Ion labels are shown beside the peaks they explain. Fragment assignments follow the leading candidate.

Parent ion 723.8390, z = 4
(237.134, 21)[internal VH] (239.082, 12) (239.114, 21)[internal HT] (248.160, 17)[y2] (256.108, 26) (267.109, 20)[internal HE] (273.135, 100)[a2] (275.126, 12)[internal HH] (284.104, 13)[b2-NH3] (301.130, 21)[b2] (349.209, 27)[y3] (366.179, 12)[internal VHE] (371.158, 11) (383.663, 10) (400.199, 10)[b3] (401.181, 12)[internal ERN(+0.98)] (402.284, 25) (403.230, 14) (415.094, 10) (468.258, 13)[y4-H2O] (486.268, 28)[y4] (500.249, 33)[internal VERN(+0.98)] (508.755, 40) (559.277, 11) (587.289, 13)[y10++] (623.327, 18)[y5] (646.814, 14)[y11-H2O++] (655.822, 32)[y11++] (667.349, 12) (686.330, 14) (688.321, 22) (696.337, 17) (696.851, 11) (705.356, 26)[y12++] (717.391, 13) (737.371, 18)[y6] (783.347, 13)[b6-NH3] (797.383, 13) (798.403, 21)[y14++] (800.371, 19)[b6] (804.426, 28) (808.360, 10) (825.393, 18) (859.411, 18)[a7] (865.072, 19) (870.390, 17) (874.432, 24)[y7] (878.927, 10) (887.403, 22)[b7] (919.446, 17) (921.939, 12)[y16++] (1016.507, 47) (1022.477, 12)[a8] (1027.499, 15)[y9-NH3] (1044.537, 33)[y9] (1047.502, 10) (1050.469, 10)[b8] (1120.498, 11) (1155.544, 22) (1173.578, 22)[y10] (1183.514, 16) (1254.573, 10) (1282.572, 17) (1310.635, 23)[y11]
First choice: NWVERN(+0.98)SYSC(+57.02)SVVHEGLHNHHTTK [0.75]; or NWVER(+0.98)NSYSC(+57.02)SVVHEGLHNHHTTK [0.10]
These differ only in where the modification sits.

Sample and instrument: Cleaved with trypsin. Which instrument and fragmentation? Q Exactive and HCD.